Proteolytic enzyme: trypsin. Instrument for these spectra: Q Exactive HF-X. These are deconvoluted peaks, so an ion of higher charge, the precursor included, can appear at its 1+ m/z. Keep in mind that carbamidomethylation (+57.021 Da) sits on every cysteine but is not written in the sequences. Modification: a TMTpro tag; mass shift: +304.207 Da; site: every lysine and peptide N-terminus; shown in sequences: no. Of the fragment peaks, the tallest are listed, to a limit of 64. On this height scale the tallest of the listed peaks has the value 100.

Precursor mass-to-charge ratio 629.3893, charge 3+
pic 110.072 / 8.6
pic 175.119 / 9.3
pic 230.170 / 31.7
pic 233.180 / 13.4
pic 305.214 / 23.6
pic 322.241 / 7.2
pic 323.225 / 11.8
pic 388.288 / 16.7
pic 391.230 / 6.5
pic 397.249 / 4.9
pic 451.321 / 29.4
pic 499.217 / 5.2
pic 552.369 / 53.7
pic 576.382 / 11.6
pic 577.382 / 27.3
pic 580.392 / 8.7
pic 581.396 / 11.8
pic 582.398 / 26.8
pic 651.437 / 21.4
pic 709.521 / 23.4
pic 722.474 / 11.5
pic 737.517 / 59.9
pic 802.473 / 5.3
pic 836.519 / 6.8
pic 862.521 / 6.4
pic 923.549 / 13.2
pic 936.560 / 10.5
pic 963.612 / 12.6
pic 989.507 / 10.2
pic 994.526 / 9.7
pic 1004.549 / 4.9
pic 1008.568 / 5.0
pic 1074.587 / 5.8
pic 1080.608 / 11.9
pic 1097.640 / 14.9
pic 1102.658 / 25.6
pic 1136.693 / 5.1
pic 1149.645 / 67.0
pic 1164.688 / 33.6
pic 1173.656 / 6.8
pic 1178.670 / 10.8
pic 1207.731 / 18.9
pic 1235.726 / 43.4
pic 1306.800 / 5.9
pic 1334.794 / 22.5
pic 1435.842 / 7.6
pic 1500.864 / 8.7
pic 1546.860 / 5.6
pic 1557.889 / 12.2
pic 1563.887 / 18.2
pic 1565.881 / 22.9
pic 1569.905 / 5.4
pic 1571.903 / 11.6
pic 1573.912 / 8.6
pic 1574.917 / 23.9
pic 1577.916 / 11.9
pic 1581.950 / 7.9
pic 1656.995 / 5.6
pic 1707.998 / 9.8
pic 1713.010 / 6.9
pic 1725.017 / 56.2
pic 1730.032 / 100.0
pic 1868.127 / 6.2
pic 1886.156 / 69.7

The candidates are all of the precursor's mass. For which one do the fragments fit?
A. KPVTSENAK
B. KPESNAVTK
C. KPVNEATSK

KPESNAVTK, option B.

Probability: 0.99
Interpreted peaks:
cleaved tag 305.214
y1 451.321
internal PESNA 499.217
y2 552.369
y3 651.437
a1 709.521
y4 722.474
b1 737.517
y5 836.519
y6 923.549
b3 963.612
a5 1136.693
y8 1149.645
b5 1164.688
a6 1207.731
b6 1235.726
a7 1306.800
b7 1334.794
b8 1435.842
precursor 1886.156